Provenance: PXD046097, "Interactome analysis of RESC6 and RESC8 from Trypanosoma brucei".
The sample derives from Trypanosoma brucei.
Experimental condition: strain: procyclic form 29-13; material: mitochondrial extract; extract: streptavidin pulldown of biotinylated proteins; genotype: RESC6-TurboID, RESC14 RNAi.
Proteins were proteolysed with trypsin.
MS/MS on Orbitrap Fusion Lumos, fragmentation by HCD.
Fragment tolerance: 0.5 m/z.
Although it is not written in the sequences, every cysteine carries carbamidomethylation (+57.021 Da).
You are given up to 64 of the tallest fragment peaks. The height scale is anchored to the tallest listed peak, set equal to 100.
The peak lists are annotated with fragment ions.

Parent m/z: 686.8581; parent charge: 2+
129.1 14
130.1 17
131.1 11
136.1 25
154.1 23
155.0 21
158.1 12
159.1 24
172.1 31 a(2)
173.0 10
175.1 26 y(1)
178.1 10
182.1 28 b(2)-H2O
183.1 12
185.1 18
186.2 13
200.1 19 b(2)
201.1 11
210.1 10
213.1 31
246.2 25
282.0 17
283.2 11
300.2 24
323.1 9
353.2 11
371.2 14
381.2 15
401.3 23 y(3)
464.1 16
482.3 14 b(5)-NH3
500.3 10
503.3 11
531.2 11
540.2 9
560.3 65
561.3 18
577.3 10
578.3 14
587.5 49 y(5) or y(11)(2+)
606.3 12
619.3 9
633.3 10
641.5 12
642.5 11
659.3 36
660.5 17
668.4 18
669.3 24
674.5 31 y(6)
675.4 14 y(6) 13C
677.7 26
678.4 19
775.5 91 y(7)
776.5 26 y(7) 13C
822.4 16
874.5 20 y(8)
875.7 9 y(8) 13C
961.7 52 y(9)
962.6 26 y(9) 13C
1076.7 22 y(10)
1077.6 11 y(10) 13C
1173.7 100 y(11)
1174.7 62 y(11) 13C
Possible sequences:
1. QAPDSVTSADLLR	almost certain
Formula: C57H97N17O22; Theoretical neutral mass: 1371.6994 Da; Precursor error: +1.6 ppm; Bond coverage: 8 of 12; Measured neutral mass: 1371.702 Da